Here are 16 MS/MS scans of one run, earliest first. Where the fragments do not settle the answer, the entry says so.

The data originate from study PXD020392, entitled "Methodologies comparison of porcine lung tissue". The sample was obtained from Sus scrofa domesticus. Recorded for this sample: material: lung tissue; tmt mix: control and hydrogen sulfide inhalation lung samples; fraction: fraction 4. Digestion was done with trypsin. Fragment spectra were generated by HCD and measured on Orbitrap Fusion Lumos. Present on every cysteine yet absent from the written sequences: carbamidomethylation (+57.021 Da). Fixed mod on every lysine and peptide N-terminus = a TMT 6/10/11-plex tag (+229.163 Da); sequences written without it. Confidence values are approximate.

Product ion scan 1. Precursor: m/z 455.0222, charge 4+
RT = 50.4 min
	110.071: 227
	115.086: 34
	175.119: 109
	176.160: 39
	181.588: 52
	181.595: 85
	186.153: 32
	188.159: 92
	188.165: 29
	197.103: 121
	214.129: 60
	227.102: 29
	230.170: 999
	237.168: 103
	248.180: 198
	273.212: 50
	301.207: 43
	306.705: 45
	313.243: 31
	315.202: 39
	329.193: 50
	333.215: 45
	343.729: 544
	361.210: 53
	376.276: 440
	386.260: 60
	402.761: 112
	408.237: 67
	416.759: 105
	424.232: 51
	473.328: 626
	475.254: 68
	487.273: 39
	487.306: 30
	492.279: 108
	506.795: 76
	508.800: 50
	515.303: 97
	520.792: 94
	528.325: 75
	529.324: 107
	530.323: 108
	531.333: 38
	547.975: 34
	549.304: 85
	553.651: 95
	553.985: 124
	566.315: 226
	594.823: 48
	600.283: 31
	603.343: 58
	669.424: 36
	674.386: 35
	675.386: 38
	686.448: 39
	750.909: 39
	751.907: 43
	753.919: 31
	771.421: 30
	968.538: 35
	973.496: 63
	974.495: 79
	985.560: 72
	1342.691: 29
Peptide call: MNKPSDGRPK
Confidence in the match: 0.99
Mods: only the fixed ones; Bond coverage: 8 of 9; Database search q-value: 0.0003
Fragment assignments:
376.276  y1+
473.328  y2+
237.168  y2++
686.448  y4+
343.729  y4++
985.560  y7+
329.193  y7+++
361.210  b1+
475.254  b2+
416.759  b3++
508.800  b5++
566.315  b6++
594.823  b7++
306.705  y3-NH3++
669.424  y4-NH3+
968.538  y7-NH3+
333.215  a1+
230.170  intact tag

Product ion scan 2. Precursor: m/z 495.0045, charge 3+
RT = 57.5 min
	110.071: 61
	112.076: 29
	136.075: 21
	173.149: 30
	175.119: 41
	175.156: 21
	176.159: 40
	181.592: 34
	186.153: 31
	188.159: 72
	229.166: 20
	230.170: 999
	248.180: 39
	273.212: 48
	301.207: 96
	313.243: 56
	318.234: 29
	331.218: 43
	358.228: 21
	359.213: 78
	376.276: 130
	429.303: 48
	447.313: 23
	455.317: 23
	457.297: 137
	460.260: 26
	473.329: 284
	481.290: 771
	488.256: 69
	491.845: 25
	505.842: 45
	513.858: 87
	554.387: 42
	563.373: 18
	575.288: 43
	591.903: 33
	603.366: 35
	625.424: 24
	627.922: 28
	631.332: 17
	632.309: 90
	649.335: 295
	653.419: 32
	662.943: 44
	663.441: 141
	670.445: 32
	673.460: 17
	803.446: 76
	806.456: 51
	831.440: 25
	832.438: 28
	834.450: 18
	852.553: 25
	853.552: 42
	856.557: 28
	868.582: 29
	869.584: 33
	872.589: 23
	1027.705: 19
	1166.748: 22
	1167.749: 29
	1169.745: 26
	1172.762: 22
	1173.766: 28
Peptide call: GGLPVKPK
Confidence in the match: 0.65
Close rivals: GGLPVPKK, 0.10; something unlisted, 0.25
These differ by one swap of neighbours.
Fragment assignments, taking the likeliest candidate:
376.276  y1+
473.329  y2+
513.858  y5++
457.297  b3+
653.419  b5+
505.842  b6++
455.317  y2-H2O+
429.303  a3+
625.424  a5+
230.170  intact tag

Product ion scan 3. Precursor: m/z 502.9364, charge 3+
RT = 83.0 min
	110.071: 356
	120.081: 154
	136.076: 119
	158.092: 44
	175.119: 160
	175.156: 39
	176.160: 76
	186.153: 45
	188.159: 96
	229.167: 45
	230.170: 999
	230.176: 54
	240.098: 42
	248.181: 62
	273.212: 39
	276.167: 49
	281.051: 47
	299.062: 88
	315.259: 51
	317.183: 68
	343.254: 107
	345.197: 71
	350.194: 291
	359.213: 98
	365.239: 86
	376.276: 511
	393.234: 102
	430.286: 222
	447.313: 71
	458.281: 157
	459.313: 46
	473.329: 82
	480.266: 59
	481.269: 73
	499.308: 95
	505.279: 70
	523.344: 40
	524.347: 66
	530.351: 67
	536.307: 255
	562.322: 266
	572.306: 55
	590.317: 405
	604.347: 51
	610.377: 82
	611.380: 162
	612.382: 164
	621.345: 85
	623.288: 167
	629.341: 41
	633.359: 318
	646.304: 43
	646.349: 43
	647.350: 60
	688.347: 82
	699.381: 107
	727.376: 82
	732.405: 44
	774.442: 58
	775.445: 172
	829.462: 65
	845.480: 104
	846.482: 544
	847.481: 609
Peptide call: LSCHFPCK
Confidence in the match: 0.99
Mods: only the fixed ones; Bond coverage: 7 of 7; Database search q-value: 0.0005
Fragment assignments:
376.276  y1+
536.307  y2+
633.359  y3+
317.183  y3++
343.254  b1+
430.286  b2+
590.317  b3+
727.376  b4+
572.306  b3-H2O+
315.259  a1+
562.322  a3+
699.381  a4+
110.071  imm. H
120.081  imm. F
230.170  intact tag

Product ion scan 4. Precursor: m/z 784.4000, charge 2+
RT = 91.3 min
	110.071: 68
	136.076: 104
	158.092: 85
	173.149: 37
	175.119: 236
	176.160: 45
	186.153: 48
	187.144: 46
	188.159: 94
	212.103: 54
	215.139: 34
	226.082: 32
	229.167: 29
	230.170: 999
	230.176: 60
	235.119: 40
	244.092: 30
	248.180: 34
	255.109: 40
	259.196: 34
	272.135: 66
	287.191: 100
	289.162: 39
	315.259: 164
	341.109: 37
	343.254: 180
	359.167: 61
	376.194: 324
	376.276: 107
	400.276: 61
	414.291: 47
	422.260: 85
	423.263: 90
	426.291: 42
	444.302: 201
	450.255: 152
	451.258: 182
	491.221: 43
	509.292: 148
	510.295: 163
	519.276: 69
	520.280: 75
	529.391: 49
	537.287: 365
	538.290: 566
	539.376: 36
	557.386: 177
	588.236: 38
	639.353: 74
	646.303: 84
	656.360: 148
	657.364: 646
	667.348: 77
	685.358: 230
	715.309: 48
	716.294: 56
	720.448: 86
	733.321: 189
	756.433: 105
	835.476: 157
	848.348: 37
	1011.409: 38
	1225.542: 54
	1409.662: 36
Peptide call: LTLYDQNDSNR
Confidence in the match: 0.99
Mods: only the fixed ones; Bond coverage: 9 of 10; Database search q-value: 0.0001
Fragment assignments:
175.119  y1+
289.162  y2+
376.194  y3+
491.221  y4+
733.321  y6+
848.348  y7+
1011.409  y8+
1225.542  y10+
343.254  b1+
444.302  b2+
557.386  b3+
720.448  b4+
835.476  b5+
158.092  y1-NH3+
272.135  y2-NH3+
359.167  y3-NH3+
588.236  y5-NH3+
715.309  y6-H2O+
716.294  y6-NH3+
426.291  b2-H2O+
539.376  b3-H2O+
315.259  a1+
529.391  a3+
136.076  imm. Y
230.170  intact tag

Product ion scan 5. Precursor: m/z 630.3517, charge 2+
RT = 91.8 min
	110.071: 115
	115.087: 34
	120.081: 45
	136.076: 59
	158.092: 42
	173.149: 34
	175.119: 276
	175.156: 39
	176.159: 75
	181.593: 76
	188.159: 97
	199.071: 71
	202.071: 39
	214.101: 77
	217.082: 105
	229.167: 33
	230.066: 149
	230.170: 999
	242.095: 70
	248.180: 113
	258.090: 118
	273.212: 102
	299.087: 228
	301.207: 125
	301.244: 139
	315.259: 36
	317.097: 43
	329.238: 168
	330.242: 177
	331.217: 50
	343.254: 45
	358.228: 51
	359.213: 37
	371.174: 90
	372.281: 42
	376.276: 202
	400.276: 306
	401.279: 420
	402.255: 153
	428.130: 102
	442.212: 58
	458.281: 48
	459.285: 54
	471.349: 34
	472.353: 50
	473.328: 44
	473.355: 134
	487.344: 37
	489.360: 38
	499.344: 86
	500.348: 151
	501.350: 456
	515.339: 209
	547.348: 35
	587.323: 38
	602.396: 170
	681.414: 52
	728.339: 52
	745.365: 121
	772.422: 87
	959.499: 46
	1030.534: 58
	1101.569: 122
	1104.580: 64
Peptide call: ATIPCLAER
Confidence in the match: 0.98
Mods: only the fixed ones; Bond coverage: 5 of 8; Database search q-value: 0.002
Fragment assignments:
175.119  y1+
745.365  y6+
959.499  y8+
301.207  b1+
402.255  b2+
515.339  b3+
772.422  b5+
158.092  y1-NH3+
728.339  y6-NH3+
273.212  a1+
487.344  a3+
230.170  intact tag

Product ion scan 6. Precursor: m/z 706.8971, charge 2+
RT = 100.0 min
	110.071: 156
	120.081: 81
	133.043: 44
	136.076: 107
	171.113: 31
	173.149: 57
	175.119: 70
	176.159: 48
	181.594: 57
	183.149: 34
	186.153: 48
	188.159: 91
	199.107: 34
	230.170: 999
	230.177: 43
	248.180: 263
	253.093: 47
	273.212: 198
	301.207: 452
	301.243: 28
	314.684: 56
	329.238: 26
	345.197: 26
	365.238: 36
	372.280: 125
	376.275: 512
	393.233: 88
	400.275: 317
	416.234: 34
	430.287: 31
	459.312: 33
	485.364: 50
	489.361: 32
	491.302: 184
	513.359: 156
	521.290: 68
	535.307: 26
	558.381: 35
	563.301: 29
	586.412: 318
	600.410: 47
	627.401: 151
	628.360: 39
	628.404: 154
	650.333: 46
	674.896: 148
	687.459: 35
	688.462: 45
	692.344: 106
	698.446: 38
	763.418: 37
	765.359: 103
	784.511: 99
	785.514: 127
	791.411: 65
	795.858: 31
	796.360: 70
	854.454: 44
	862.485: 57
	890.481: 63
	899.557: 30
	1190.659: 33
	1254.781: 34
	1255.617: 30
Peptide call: GEFEVVM[Oxidation]K
Confidence in the match: 0.90
Mods: oxidation on M7; Bond coverage: 6 of 7; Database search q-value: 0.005
Fragment assignments:
376.275  y1+
416.234  b2+
563.301  b3+
692.344  b4+
791.411  b5+
890.481  b6+
459.312  y2-CH4SO+
558.381  y3-CH4SO+
535.307  a3+
763.418  a5+
862.485  a6+
674.896  precursor-CH4SO++
120.081  imm. F
230.170  intact tag
Likely co-fragmented peptide: AVLNPTPIK (2+, m/z 705.96): b2+ 400.275, y2+ 489.361, b3+ 513.359, y3+ 586.412, b4+ 627.401, y4+ 687.459, y5+ 784.511

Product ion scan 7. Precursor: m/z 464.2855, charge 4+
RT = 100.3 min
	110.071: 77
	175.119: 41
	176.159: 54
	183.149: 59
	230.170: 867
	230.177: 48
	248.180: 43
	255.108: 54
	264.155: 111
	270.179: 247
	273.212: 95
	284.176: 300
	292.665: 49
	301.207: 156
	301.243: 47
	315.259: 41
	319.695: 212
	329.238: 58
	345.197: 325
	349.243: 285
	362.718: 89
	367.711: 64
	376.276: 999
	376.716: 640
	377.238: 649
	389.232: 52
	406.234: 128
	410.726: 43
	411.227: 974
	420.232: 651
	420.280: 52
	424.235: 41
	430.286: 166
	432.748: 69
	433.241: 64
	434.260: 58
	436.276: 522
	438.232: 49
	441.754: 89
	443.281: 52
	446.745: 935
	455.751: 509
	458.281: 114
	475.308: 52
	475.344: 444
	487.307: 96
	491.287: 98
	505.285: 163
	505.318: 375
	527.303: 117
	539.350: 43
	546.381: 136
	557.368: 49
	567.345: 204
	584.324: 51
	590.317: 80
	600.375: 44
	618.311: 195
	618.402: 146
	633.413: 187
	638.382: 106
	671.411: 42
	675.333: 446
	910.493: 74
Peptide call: LSHANSAVVLSAVK
Confidence in the match: 0.99
Mods: only the fixed ones; Bond coverage: 11 of 13; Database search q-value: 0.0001
Fragment assignments:
376.276  y1+
475.344  y2+
546.381  y3+
633.413  y4+
430.286  b2+
567.345  b3+
284.176  b3++
638.382  b4+
319.695  b4++
376.716  b5++
420.232  b6++
910.493  b7+
455.751  b7++
505.285  b8++
367.711  b5-H2O++
411.227  b6-H2O++
446.745  b7-H2O++
315.259  a1+
539.350  a3+
270.179  int AVV
110.071  imm. H
230.170  intact tag

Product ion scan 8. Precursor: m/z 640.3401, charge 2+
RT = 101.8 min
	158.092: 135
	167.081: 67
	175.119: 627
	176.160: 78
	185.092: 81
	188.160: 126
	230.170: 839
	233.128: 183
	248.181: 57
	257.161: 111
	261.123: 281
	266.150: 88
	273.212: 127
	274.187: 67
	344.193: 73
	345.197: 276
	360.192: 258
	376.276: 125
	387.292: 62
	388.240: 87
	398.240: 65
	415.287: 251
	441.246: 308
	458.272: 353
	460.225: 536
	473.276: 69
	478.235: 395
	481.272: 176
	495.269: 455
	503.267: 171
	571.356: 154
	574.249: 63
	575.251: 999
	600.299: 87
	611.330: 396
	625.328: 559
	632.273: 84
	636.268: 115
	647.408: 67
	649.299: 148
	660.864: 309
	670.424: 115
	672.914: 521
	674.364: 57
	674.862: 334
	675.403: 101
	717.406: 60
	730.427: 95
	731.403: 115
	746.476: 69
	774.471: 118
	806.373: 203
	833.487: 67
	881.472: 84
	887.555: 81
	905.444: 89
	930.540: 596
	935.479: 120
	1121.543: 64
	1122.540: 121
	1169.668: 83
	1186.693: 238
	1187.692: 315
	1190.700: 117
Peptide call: DMCIGVISR
Confidence in the match: 0.90
Mods: only the fixed ones; Bond coverage: 5 of 8; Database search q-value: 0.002
Fragment assignments:
175.119  y1+
935.479  y8+
345.197  b1+
636.268  b3+
806.373  b5+
905.444  b6+
158.092  y1-NH3+
257.161  y5-H2O++
230.170  intact tag

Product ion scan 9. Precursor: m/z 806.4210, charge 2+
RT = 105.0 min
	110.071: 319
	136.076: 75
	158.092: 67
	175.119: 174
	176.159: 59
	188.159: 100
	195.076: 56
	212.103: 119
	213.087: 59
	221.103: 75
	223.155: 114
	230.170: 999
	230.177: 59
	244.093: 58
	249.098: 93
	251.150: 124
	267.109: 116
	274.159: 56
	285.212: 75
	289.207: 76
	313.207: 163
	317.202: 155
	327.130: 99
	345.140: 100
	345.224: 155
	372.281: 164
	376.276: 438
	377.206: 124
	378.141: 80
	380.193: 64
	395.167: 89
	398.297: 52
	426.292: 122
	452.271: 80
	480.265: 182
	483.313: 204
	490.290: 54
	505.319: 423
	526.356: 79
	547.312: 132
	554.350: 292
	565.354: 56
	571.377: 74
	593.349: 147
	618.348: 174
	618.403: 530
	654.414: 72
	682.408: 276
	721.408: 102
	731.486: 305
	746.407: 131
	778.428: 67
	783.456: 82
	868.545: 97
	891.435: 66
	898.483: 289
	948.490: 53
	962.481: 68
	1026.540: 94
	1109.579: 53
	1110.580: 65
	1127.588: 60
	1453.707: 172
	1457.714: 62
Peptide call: SYLQGTCVEGLR
Confidence in the match: 0.99
Mods: only the fixed ones; Bond coverage: 7 of 11; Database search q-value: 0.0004
Fragment assignments:
175.119  y1+
345.224  y3+
891.435  y8+
317.202  b1+
480.265  b2+
593.349  b3+
721.408  b4+
778.428  b5+
158.092  y1-NH3+
289.207  a1+
452.271  a2+
565.354  a3+
136.076  imm. Y
230.170  intact tag

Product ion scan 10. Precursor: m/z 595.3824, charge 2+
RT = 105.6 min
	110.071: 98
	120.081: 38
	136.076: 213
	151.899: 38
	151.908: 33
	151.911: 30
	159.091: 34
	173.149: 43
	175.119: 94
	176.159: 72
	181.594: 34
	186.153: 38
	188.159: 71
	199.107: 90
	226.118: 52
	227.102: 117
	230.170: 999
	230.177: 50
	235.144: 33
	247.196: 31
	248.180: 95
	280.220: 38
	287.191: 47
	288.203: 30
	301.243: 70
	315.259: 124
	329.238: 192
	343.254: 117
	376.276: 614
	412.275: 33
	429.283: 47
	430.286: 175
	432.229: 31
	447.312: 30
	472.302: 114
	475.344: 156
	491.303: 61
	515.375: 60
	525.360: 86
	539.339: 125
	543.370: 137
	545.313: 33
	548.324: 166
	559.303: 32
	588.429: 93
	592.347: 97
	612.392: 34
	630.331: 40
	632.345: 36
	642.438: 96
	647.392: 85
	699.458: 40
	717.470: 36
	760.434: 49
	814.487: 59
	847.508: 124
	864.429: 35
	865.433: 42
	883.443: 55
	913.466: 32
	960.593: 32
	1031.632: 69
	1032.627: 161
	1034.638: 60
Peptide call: LSLVGDK
Confidence in the match: 0.99
Mods: only the fixed ones; Bond coverage: 6 of 6; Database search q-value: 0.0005
Fragment assignments:
376.276  y1+
491.303  y2+
548.324  y3+
647.392  y4+
847.508  y6+
343.254  b1+
430.286  b2+
543.370  b3+
642.438  b4+
699.458  b5+
814.487  b6+
412.275  b2-H2O+
525.360  b3-H2O+
315.259  a1+
515.375  a3+
230.170  intact tag

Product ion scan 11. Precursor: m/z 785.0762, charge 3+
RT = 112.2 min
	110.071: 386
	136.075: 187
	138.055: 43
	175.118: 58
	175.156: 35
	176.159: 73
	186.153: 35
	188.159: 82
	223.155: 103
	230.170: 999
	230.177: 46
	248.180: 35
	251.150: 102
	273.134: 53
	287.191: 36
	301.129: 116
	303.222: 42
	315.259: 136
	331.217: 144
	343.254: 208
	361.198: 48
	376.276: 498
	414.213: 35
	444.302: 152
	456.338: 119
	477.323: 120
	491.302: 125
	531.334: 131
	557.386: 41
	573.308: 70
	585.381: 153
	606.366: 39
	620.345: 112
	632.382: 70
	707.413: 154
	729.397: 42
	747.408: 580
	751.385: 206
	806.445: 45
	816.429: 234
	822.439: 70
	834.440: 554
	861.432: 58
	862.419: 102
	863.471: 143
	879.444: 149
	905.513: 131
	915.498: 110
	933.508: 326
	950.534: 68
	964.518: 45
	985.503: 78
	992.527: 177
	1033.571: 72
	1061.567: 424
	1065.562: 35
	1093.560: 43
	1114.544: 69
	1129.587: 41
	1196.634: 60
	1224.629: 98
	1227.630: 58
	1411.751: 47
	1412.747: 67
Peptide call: TLSTDSVQYHLQMEDK
Confidence in the match: 0.99
Mods: only the fixed ones; Bond coverage: 15 of 15; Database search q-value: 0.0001; Organism: Sus scrofa
Fragment assignments:
376.276  y1+
491.302  y2+
620.345  y3+
751.385  y4+
879.444  y5+
992.527  y6+
1129.587  y7+
331.217  b1+
444.302  b2+
531.334  b3+
632.382  b4+
747.408  b5+
834.440  b6+
933.508  b7+
1061.567  b8+
1224.629  b9+
862.419  y5-NH3+
729.397  b5-H2O+
816.429  b6-H2O+
915.498  b7-H2O+
303.222  a1+
806.445  a6+
905.513  a7+
1033.571  a8+
1196.634  a9+
223.155  int HL-CO
251.150  int HL
273.134  int YH-CO
301.129  int YH
414.213  int YHL
110.071  imm. H
136.075  imm. Y
230.170  intact tag

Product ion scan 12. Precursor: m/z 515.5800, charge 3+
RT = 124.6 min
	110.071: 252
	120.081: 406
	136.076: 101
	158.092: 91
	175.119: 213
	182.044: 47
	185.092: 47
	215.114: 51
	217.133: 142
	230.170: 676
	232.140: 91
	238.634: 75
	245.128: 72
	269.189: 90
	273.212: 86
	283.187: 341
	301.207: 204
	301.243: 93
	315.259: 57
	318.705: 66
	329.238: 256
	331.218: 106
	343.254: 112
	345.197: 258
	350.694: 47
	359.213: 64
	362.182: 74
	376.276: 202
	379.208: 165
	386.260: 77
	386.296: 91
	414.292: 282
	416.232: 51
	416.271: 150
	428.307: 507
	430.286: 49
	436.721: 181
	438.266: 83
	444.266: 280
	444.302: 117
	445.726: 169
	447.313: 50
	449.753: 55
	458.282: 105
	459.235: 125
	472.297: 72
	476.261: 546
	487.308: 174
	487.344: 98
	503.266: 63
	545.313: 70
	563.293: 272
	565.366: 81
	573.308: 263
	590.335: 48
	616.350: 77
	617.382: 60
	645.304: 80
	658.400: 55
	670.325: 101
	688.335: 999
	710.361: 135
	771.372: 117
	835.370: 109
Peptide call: DVEDM[Oxidation]FSPFGR
Confidence in the match: 0.99
Mods: oxidation on M5; Bond coverage: 10 of 10; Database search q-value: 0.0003; Organism: Sus scrofa
Fragment assignments:
175.119  y1+
232.140  y2+
379.208  y3+
476.261  y4+
238.634  y4++
563.293  y5+
710.361  y6+
345.197  b1+
444.266  b2+
573.308  b3+
688.335  b4+
835.370  b5+
158.092  y1-NH3+
215.114  y2-NH3+
362.182  y3-NH3+
459.235  y4-NH3+
670.325  b4-H2O+
771.372  b5-CH4SO+
416.271  a2+
545.313  a3+
185.092  int SP
217.133  int PF-CO
245.128  int PF
120.081  imm. F
230.170  intact tag

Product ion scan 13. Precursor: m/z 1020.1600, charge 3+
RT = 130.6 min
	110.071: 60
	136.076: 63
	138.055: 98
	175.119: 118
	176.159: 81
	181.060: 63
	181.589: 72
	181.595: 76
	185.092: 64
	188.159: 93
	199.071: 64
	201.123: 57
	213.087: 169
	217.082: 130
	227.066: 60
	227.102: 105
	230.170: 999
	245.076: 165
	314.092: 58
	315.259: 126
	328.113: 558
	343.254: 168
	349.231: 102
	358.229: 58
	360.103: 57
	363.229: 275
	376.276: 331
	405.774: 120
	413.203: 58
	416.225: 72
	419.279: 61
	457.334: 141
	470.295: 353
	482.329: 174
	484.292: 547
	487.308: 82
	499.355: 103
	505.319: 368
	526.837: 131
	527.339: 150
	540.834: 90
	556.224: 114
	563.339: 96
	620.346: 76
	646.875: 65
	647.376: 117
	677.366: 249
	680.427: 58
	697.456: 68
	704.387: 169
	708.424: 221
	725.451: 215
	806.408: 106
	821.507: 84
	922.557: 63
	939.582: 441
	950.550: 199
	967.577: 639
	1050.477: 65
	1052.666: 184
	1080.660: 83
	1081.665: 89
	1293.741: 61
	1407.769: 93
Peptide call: IRPEIEIPDDLDEDEDEEGDEK
Confidence in the match: 0.99
Mods: only the fixed ones; Bond coverage: 13 of 21; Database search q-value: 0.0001
Fragment assignments:
376.276  y1+
505.319  y2+
620.346  y3+
677.366  y4+
806.408  y5+
1050.477  y7+
343.254  b1+
499.355  b2+
725.451  b4+
363.229  b4++
967.577  b6+
484.292  b6++
1080.660  b7+
540.834  b7++
646.875  b9++
1407.769  b10+
704.387  b10++
487.308  y2-H2O+
482.329  b2-NH3+
708.424  b4-NH3+
821.507  b5-NH3+
950.550  b6-NH3+
315.259  a1+
697.456  a4+
939.582  a6+
1052.666  a7+
185.092  int PD-CO
213.087  int PD
217.082  int DE-CO
227.066  int DE-H2O
227.102  int PE
245.076  int DE
328.113  int PDD
360.103  int DED
556.224  int PDDLD
230.170  intact tag
1081.665  b7+ isotope

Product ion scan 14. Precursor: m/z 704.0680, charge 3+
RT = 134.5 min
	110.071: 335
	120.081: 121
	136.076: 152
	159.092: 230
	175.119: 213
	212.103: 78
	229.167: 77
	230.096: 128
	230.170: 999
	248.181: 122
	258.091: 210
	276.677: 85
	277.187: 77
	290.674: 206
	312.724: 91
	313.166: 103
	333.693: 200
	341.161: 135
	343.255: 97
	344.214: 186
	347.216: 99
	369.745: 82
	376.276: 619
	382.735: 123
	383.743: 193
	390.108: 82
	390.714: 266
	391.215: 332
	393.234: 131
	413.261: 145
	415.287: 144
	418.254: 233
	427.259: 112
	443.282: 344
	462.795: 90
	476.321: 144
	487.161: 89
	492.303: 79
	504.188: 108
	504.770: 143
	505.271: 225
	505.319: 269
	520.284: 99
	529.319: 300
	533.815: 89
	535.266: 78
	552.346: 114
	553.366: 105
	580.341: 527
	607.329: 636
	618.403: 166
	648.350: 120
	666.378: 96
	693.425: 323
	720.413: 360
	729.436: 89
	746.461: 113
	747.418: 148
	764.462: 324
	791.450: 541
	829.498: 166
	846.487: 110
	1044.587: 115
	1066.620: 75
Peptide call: NVHLAPGWLM[Oxidation]QLEK
Confidence in the match: 0.99
Mods: oxidation on M10; Bond coverage: 9 of 13; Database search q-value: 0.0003
Fragment assignments:
376.276  y1+
505.319  y2+
618.403  y3+
746.461  y4+
344.214  b1+
443.282  b2+
580.341  b3+
290.674  b3++
693.425  b4+
347.216  b4++
764.462  b5+
382.735  b5++
729.436  y4-NH3+
829.498  y5-CH4SO+
415.287  a2+
552.346  a3+
341.161  int PGW
110.071  imm. H
159.092  imm. W
230.170  intact tag

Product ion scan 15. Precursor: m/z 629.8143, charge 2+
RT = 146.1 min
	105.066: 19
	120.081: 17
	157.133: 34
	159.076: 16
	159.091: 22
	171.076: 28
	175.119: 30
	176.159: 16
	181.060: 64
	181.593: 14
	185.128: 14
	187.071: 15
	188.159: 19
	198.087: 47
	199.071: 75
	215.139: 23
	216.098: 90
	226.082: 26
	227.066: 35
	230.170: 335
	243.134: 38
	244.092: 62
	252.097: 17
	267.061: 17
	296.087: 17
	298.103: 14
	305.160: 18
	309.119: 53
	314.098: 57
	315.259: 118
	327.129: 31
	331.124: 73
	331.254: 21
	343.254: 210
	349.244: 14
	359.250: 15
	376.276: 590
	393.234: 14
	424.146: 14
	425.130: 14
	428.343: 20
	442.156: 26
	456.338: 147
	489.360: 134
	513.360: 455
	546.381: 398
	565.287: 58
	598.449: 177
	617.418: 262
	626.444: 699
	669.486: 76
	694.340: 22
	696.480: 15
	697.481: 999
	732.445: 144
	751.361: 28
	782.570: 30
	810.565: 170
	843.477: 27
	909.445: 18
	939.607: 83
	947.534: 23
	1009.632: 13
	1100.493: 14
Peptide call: YWDGWFR
Confidence in the match: 0.90
Mods: only the fixed ones; Bond coverage: 4 of 6; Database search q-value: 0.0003
Fragment assignments:
175.119  y1+
565.287  y4+
393.234  b1+
694.340  b3+
751.361  b4+
305.160  y2-NH3+
120.081  imm. F
159.091  imm. W
230.170  intact tag
Likely co-fragmented peptide: ILGLAIESQDAGIK (3+, m/z 629.38): y1+ 376.276, b2+ 456.338, y2+ 489.360, b3+ 513.360, y3+ 546.381, y4+ 617.418, b4+ 626.444, b5+ 697.481, y5+ 732.445, b6+ 810.565, b7+ 939.607, y7+ 947.534

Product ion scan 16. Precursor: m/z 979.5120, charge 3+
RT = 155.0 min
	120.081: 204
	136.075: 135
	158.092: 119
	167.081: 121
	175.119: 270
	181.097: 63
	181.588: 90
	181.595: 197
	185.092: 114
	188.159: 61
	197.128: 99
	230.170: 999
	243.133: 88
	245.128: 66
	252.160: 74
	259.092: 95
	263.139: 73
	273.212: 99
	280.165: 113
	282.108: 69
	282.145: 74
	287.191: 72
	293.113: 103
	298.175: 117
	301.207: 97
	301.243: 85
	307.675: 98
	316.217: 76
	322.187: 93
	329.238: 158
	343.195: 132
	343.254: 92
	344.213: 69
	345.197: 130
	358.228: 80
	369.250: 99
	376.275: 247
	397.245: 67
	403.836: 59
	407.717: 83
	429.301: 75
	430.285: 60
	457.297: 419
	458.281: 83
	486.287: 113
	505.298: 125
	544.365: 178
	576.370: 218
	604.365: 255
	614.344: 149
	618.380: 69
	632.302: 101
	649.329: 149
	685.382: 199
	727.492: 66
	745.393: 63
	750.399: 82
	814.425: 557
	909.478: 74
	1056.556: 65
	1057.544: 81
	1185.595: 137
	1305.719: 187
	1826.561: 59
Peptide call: AANQAELEEIAFDPSLVFIPTEFR
Confidence in the match: 0.99
Mods: only the fixed ones; Bond coverage: 12 of 23; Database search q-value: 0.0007
Fragment assignments:
175.119  y1+
322.187  y2+
649.329  y5+
909.478  y7+
1305.719  y11+
301.207  b1+
486.287  b3+
614.344  b4+
685.382  b5+
814.425  b6+
1056.556  b8+
1185.595  b9+
158.092  y1-NH3+
632.302  y5-NH3+
745.393  y6-NH3+
273.212  a1+
280.165  int PSL-H2O
298.175  int PSL
397.245  int PSLV
120.081  imm. F
230.170  intact tag